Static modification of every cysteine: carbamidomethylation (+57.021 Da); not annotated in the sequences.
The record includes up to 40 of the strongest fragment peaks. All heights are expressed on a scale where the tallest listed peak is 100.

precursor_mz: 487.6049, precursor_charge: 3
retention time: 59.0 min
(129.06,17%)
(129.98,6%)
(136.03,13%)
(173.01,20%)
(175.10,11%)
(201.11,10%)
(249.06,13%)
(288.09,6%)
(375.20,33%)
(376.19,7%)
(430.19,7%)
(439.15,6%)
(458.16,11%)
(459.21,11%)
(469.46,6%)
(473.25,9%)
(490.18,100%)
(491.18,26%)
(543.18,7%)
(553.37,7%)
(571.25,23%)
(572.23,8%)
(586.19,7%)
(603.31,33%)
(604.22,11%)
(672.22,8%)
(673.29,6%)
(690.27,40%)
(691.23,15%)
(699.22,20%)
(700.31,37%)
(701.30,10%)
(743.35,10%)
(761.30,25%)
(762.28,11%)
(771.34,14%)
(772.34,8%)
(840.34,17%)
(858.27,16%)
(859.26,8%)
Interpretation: KISELEASIDSLR (very high, 99%)
Calculated mass: 1459.7882 Da; Bonds covered: 9 of 12; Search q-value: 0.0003; Precursor neutral mass: 1459.793 Da; Order not fixed by the main ion series: K1-E4
Peaks accounted for:
175.10	y1
288.09	y2
375.20	y3
376.19	y3 M+1
458.16	b4
473.25	y4-17
490.18	y4
491.18	y4 M+1
553.37	b5-18
571.25	b5
572.23	b5 M+1
586.19	y5-17
603.31	y5
604.22	y5 M+1
690.27	y6
691.23	y6 M+1
700.31	b6
701.30	b6 M+1
743.35	y7-18 or a7
761.30	y7
762.28	y7 M+1
771.34	b7
772.34	b7 M+1
840.34	b8-18
858.27	b8
859.26	b8 M+1

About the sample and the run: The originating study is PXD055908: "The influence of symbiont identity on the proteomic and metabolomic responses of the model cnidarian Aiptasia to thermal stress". Organism of origin: Exaiptasia diaphana. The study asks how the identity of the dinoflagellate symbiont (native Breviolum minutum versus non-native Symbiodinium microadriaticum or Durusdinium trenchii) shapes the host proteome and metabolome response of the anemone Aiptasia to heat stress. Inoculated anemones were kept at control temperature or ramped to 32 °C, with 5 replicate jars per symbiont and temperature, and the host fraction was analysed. The sample: material: host tissue fraction (symbionts removed). Proteins were subjected to digestion with trypsin. Spectra were recorded on Orbitrap Fusion Lumos using HCD fragmentation. Fragment tolerance: 0.5 m/z.